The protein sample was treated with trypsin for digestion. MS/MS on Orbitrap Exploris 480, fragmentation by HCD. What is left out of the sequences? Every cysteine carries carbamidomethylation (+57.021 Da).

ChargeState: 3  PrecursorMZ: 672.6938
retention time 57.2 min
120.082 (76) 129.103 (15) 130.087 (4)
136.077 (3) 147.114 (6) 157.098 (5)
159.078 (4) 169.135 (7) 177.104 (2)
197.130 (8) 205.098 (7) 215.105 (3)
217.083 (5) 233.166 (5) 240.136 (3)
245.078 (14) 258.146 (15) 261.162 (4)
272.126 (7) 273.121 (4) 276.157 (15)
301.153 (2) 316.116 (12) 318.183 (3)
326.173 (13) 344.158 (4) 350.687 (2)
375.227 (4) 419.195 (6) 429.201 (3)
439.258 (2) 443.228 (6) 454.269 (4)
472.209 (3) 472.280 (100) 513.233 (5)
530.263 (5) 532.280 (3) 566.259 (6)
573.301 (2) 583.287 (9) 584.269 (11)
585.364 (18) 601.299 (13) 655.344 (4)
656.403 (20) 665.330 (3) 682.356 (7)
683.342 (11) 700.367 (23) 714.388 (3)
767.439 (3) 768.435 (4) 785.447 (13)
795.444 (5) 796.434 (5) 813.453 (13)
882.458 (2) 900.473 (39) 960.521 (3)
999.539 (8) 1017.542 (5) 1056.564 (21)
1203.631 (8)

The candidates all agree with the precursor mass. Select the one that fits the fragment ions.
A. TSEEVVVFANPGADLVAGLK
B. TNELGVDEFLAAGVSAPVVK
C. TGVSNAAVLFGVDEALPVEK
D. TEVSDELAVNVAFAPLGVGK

C fits best.

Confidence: 99%
Ions assigned: 120.08 imm(F); 129.10 y1-18; 130.09 y1-17; 147.11 y1; 157.10 int. GV; 159.08 b2; 169.14 int. PV-28; 177.10 int. FG-28; 197.13 int. PV; 205.10 int. FG; 215.11 int. VD; 217.08 int. DE-28; 233.17 int. LF-28; 240.14 b3-18; 245.08 int. DE; 258.15 b3; 261.16 int. LF; 272.13 int. GVD; 273.12 int. SNA; 276.16 y2; 301.15 int. VSN; 316.12 int. DEA; 318.18 int. LFG; 326.17 int. PVE; 344.16 int. SNAA; 375.23 y3; 419.20 int. FGVD; 429.20 int. DEAL; 439.26 int. LPVE; 454.27 y4-18; 472.28 y4; 513.23 b6-17; 530.26 b6; 573.30 a7; 583.29 b7-18; 584.27 b7-17; 585.36 y5; 601.30 b7; 656.40 y6; 682.36 b8-18; 683.34 b8-17; 700.37 b8; 767.44 y7-18; 785.45 y7; 795.44 b9-18; 813.45 b9; 882.46 y8-18; 900.47 y8; 960.52 b10; 999.54 y9; 1017.54 b11; 1056.56 y10; 1203.63 y11